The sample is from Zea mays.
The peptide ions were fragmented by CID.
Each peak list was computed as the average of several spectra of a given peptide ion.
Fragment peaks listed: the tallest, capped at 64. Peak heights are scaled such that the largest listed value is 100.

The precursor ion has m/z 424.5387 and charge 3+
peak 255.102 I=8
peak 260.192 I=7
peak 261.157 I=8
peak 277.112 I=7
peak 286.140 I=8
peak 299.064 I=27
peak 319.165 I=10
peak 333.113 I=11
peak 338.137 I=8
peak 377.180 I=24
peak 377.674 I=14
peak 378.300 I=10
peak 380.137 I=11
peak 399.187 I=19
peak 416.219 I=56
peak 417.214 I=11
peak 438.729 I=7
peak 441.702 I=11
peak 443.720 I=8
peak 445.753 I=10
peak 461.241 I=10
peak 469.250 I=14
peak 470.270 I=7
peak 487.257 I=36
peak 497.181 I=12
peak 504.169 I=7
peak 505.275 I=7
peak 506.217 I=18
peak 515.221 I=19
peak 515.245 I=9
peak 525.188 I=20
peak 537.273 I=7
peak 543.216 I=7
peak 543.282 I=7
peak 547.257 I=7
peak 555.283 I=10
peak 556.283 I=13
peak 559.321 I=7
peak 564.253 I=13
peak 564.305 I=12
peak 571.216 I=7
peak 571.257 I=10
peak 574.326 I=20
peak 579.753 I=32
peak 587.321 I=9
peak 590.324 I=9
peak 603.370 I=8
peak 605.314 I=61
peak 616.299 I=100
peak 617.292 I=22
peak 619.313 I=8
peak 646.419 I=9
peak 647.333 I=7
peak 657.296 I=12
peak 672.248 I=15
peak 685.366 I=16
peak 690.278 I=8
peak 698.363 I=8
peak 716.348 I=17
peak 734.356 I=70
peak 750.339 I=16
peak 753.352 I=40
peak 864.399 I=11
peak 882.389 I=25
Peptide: IFEEHEAPGSR [99%]
Mods: none
Theoretical neutral mass: 1270.5942 Da
Bond coverage: 8 of 10
Order taken from the database: G9-R11
Assignments:
mz,ion
319.165,y3
416.219,y4
487.257,y5
616.299,y6
753.352,y7
377.180,y7++
882.389,y8
441.702,y8++
506.217,y9++
579.753,y10++
261.157,b2
399.187,y4-NH3
469.250,y5-H2O
864.399,y8-H2O
338.137,int HEA
525.188,int EEHE
543.216,int FEEH
617.292,y6 M+1